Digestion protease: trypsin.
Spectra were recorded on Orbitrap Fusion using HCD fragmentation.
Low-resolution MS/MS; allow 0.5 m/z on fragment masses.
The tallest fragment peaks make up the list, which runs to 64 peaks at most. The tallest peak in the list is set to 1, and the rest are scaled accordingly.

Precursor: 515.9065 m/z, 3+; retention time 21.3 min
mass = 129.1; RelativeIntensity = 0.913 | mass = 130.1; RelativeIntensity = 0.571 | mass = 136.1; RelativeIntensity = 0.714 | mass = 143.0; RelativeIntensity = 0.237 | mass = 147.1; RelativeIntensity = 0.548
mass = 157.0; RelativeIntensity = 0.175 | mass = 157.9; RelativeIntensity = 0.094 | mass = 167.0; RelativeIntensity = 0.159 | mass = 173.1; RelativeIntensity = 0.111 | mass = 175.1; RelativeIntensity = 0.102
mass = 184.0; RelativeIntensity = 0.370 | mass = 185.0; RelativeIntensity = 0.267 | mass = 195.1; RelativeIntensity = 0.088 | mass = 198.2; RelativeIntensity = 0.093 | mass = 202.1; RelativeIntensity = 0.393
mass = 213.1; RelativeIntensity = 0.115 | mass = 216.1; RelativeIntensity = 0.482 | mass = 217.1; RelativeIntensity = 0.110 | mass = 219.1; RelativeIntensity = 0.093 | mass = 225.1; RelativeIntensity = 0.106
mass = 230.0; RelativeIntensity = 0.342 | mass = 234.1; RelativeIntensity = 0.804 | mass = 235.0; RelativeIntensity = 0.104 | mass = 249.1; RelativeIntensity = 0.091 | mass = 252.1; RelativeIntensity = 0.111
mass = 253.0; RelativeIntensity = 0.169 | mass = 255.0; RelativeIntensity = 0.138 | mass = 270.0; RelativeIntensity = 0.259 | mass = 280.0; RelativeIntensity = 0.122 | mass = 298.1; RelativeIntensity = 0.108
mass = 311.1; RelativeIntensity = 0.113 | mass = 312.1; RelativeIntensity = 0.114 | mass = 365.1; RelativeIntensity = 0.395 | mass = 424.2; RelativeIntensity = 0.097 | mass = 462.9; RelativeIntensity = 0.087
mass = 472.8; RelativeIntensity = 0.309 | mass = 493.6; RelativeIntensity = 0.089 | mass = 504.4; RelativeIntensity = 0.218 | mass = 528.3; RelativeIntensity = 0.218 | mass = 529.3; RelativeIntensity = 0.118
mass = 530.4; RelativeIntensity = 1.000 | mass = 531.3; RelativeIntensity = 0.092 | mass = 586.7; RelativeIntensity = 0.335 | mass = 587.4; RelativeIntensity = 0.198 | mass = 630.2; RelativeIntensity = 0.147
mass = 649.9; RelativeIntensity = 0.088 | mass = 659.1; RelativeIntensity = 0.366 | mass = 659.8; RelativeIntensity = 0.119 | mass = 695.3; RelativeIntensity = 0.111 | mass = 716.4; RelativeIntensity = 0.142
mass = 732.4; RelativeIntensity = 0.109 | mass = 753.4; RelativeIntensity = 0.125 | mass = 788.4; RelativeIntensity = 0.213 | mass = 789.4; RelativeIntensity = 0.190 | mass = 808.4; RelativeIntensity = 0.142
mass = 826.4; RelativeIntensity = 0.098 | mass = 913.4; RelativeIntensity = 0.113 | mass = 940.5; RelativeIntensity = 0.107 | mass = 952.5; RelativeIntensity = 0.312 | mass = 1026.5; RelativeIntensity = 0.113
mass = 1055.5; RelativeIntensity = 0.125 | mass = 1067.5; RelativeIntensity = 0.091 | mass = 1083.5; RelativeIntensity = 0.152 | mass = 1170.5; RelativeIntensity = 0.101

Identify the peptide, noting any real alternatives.
NDGSLDRPYYMSK 99%

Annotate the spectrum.
129.1 [y1-H2O], 136.1 [imm. Y], 147.1 [y1], 202.1 [a2], 216.1 [y2-H2O], 230.0 [b2], 234.1 [y2], 270.0 [b3-NH3], 365.1 [y3], 472.8 [y7^2+], 528.3 [y4], 530.4 [y8^2+], 586.7 [y9^2+], 630.2 [y10^2+], 649.9 [y11-H2O^2+], 659.1 [y11^2+], 716.4 [y12^2+], 788.4 [y6]

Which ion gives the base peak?
At m/z 530.4 the ion is y8^2+, which denotes the last 8 residues (DRPYYMSK), charge 2+.

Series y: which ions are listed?
y1, y2, y3, y4, y6, y7, y8, y9, y10, y11 and y12.

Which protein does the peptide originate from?
Choline transporter-like protein 4 (SLC44A4, A5PF08), residues 674 to 686 (other genes whose proteins hold it: 10).